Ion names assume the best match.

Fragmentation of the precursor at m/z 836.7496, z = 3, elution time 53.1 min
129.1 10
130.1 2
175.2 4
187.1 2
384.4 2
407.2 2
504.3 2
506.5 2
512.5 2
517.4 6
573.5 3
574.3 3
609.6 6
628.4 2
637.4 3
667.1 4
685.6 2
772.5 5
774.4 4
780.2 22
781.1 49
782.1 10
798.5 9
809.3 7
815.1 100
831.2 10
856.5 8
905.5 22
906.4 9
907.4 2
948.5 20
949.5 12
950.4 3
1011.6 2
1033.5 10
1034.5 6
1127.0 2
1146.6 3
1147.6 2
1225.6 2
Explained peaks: y14 2+ 781.1, y8 905.5, b8 948.5, b8 isotope 949.5, a1 129.1, y9 1033.5, y8 isotope 906.4, y9 isotope 1034.5, y9 2+ 517.4, y11 2+ 609.6, y1 175.2, y12 2+ 667.1, y10 1146.6, y4 504.3, y10 isotope 1147.6, b4 512.5, b3 384.4
Likeliest peptide: RQVQSLTC(+31.99)EVDALKGTNESLER [0.85]
PTMs: dioxidation on C8; Chemical formula: C101H174N32O40S; Observed mass: 2507.227 Da; Order not fixed by the main ion series: R1-V3, S5-C8, E9-V10, G15-E18, S19-E21

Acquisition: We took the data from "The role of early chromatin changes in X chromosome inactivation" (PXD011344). The sample derives from Mus musculus. Experimental condition: strain: TX1072 female embryonic stem cell line or derived clone; material: embryonic stem cell nuclear extract; extract: anti-FLAG immunoprecipitation, on-bead digest. Proteolytic enzyme: trypsin. Spectra from Orbitrap Fusion, fragmentation method HCD. Fragment tolerance: 0.5 m/z.